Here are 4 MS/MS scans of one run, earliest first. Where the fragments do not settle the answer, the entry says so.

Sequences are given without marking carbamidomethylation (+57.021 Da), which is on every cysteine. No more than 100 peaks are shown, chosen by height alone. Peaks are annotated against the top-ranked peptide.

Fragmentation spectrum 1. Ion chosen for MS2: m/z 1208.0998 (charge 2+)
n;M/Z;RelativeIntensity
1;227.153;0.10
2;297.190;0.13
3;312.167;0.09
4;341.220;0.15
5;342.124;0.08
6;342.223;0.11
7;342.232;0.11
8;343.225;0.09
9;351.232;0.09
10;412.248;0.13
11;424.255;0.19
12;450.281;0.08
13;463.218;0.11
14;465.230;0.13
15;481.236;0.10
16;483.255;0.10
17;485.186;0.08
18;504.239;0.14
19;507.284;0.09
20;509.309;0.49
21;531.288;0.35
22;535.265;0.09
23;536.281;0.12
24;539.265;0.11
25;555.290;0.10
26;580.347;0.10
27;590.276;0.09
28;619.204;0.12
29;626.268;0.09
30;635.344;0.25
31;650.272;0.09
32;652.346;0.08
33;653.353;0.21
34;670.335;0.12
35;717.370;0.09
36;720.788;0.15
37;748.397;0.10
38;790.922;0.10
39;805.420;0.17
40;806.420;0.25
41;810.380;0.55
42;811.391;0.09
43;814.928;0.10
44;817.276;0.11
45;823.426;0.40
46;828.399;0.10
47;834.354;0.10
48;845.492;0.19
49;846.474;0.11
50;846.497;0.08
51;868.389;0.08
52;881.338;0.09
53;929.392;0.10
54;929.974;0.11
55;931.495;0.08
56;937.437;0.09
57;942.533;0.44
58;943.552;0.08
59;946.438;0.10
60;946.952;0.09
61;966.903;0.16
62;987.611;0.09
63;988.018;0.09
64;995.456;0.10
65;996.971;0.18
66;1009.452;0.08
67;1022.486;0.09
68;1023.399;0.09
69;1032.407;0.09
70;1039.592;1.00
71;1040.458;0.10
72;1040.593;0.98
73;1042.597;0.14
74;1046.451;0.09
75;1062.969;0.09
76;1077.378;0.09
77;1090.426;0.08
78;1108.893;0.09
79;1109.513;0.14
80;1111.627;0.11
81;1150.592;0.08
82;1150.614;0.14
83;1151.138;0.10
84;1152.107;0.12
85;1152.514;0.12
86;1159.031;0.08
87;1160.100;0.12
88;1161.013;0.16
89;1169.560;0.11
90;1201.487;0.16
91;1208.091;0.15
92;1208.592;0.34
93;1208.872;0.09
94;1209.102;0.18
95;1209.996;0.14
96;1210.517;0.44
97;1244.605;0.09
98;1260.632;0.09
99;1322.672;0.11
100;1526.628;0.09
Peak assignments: 341.220 (y3 +PPK) | 412.248 (y4 +A) | 509.309 (y5 +P) | 580.347 (y6 +A) | 845.492 (y9 +PPA) | 942.533 (y10 +P) | 1039.592 (y11 +P) | 424.255 (b5) | 653.353 (b8 +TGA) | 937.437 (y20-NH3^2) | 507.284 (b6-H2O) | 635.344 (b8-H2O) | 823.426 (b10-H3PO4) | 531.288 (int(PPPPAA)) | 846.497 (y9 13C) | 1040.593 (y11 13C)
Peptide candidates:
- GPVAVTGAST(+79.97)PEGTAPPPPAAPAPPK (low)
- GPVAVTGAS(+79.97)TPEGTAPPPPAAPAPPK (very low)
- GPVAVTGASTPEGT(+79.97)APPPPAAPAPPK (very low)
These differ only in where the modification sits.
Source protein: Nonsense-mediated mRNA decay factor SMG9 (SMG9, Q9H0W8)

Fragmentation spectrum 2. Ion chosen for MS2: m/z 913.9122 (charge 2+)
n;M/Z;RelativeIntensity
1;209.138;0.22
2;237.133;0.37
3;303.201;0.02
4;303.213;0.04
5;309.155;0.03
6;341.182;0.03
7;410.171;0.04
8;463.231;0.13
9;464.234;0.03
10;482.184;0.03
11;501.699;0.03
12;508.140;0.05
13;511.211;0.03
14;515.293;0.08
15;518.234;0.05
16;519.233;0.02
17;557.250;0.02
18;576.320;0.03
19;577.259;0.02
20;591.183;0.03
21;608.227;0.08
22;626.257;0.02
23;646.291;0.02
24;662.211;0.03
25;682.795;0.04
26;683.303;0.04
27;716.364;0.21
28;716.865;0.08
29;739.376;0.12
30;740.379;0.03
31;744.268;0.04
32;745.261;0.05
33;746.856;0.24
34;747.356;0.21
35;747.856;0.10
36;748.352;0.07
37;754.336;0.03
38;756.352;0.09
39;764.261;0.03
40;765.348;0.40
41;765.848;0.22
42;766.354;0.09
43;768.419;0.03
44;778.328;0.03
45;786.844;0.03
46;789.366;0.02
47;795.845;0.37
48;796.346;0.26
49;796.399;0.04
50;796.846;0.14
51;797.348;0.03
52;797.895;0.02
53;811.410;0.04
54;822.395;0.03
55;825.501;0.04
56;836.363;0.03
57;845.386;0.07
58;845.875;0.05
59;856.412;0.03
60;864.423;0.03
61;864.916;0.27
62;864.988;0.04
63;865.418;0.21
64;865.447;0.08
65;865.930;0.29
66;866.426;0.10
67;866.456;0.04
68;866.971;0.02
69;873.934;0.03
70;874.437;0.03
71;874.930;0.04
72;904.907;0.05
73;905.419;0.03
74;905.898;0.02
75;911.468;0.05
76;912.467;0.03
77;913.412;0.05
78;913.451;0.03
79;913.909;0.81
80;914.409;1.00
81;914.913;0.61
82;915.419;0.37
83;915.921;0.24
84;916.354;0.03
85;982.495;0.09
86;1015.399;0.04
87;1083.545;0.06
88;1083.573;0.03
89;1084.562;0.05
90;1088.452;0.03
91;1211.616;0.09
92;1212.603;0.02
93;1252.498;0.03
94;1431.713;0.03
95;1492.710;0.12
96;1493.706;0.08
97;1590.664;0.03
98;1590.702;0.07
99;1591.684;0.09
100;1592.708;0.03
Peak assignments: 303.201 (y3 +GVK) | 463.231 (y4 +C) | 576.320 (y5 +L) | 739.376 (y6 +Y) | 911.468 (y8 +TA) | 982.495 (y9 +A) | 1083.545 (y10 +T) | 1211.616 (y12 +GA) | 1590.702 (y15 +PDS(+79.97)) | 795.845 (y15^2) | 845.386 (y16^2 +V) | 237.133 (b2 +HV) | 744.268 (b7) | 916.354 (b9 +TA) | 1088.452 (b11 +TA) | 626.257 (b12^2 +Y) | 682.795 (b13^2 +L) | 1492.710 (y15-H3PO4) | 746.856 (y15-H3PO4^2) | 786.844 (y15-H2O^2) | 796.399 (y16-H3PO4^2) | 836.363 (y16-H2O^2) | 518.234 (b5-H3PO4) | 646.291 (b7-H3PO4) | 577.259 (b12-H3PO4^2) | 209.138 (a2) | 864.916 (p-H3PO4^2) | 904.907 (p-H2O^2) | 913.909 (p^2) | 508.140 (int(PDS(+79.97)GA)) | 464.234 (y4 13C) | 519.233 (b5-H3PO4 13C) | 683.303 (b13^2 13C) | 740.379 (y6 13C) | 747.356 (y15-H3PO4^2 13C) | 747.856 (y15-H3PO4^2 13C2) | 748.352 (y15-H3PO4^2 13C3) | 796.346 (y15^2 13C) | 796.846 (y15^2 13C2) | 797.348 (y15^2 13C3) | 865.418 (p-H3PO4^2 13C) | 912.467 (y8 13C) | 914.409 (p^2 13C) | 914.913 (p^2 13C2) | 915.419 (p^2 13C3) | 1493.706 (y15-H3PO4 13C)
Peptide candidates:
- HVPDS(+79.97)GATATAYLCGVK (very high)
Precursor error: +1.6 ppm

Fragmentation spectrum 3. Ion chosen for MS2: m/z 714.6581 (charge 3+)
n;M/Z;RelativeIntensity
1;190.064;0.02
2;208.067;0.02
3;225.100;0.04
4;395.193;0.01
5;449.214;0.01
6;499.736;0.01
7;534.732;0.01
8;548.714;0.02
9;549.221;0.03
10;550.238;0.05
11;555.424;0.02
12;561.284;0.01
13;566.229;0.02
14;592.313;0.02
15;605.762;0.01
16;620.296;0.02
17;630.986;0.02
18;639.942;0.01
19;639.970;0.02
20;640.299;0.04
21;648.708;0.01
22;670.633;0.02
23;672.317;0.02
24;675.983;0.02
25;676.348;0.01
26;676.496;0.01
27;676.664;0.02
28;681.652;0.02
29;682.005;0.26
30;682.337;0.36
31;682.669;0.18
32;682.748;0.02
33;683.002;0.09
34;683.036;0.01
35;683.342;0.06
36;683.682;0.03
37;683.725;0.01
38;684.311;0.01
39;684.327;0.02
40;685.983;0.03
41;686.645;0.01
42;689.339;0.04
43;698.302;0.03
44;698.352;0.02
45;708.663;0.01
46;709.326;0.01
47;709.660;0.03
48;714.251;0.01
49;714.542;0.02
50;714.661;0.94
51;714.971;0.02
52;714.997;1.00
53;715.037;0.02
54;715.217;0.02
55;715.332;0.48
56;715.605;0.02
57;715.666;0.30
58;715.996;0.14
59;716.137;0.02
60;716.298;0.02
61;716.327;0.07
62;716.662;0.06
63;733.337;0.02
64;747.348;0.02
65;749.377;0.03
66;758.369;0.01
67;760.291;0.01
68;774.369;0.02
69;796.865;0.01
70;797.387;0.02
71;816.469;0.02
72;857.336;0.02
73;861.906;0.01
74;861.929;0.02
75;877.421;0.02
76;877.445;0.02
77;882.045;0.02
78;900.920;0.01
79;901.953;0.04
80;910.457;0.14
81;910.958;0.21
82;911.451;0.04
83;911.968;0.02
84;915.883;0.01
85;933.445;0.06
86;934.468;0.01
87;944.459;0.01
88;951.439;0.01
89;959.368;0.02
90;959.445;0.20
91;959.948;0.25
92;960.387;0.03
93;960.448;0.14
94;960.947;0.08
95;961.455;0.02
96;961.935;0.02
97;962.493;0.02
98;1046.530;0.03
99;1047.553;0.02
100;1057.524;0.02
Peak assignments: 550.238 (y4) | 933.445 (y8) | 1046.530 (y9 +L) | 592.313 (y10^2 +H) | 959.445 (y16^2) | 639.970 (y16^3) | 225.100 (b2 +SH) | 959.368 (b8) | 548.714 (b9^2 +H) | 747.348 (b13^2) | 796.865 (b14^2 +V) | 861.929 (y15-H3PO4^2) | 910.457 (y16-H3PO4^2) | 499.736 (b9-H3PO4^2) | 698.352 (b13-H3PO4^2) | 682.005 (p-H3PO4^3) | 708.663 (p-H2O^3) | 714.661 (p^3) | 640.299 (y16^3 13C) | 682.337 (p-H3PO4^3 13C) | 682.669 (p-H3PO4^3 13C2) | 683.002 (p-H3PO4^3 13C3) | 714.997 (p^3 13C) | 715.332 (p^3 13C2) | 715.666 (p^3 13C3) | 910.958 (y16-H3PO4^2 13C) | 959.948 (y16^2 13C) | 960.448 (y16^2 13C2) | 960.947 (y16^2 13C3)
Peptide candidates:
- SHPEVS(+79.97)IEHLGQVVQCSR (very high)
Precursor error: -9.3 ppm | Source protein: Mucin-5AC (MUC5AC, P98088)

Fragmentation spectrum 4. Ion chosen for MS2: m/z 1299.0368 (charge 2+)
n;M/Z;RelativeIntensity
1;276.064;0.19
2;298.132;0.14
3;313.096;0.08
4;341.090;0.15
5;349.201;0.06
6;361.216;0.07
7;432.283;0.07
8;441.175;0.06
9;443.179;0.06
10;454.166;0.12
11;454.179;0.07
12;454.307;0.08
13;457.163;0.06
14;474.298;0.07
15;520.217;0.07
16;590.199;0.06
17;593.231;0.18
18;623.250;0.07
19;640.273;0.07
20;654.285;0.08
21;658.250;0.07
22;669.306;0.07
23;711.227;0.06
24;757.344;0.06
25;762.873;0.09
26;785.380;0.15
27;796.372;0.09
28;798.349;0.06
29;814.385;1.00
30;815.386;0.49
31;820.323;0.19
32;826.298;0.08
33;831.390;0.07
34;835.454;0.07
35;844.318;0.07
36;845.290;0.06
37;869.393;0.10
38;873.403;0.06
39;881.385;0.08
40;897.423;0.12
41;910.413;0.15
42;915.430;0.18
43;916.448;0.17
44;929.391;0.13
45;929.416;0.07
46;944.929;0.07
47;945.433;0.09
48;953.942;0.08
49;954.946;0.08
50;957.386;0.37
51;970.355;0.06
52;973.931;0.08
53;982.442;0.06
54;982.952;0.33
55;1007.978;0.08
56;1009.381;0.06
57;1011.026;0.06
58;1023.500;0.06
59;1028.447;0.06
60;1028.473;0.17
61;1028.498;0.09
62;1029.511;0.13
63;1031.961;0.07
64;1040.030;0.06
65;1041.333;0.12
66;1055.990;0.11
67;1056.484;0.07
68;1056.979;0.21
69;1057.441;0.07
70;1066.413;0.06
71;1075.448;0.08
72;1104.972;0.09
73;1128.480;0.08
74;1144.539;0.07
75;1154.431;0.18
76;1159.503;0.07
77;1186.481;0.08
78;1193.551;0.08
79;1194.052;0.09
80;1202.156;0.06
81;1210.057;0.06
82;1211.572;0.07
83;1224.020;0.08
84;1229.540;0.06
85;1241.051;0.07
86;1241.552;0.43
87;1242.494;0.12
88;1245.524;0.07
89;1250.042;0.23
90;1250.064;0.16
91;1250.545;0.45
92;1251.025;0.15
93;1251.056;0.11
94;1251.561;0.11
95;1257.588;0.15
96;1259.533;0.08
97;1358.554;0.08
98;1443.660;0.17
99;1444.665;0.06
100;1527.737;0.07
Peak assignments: 361.216 (y3 +VSR) | 474.298 (y4 +L) | 814.385 (y6 +PY(+79.97)) | 915.430 (y7 +T) | 1028.498 (y8 +I) | 1257.588 (y10 +ND) | 1443.660 (y12 +AD) | 1104.972 (y19^2) | 1242.494 (y21^2 +CD) | 593.231 (b5) | 1154.431 (b10) | 796.372 (y6-H2O) | 897.423 (y7-H2O) | 762.873 (y13-H2O^2) | 831.390 (y14-H2O^2) | 910.413 (y16-H3PO4^2) | 953.942 (y17-H3PO4^2) | 982.442 (y18-H3PO4^2) | 1055.990 (y19-H3PO4^2) | 820.323 (b8-H3PO4) | 957.386 (b9-H3PO4) | 1250.064 (p-H3PO4^2) | 640.273 (int(PY(+79.97)LVS)) | 815.386 (y6 13C) | 1056.484 (y19-H3PO4^2 13C) | 1444.665 (y12 13C)
Peptide candidates:
- LCDFGSAS(+79.97)HVADNDITPY(+79.97)LVSR (high)
- LCDFGS(+79.97)ASHVADNDITPY(+79.97)LVSR (very low)
These differ only in where the modification sits.
Precursor error: -4.5 ppm | Source protein: Serine/threonine-protein kinase PRP4 homolog (PRP4K, Q13523)

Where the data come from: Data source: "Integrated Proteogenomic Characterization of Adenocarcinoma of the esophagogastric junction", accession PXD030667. The biological source of the sample is Homo sapiens. Proteins were subjected to digestion with trypsin. Run on autoflex.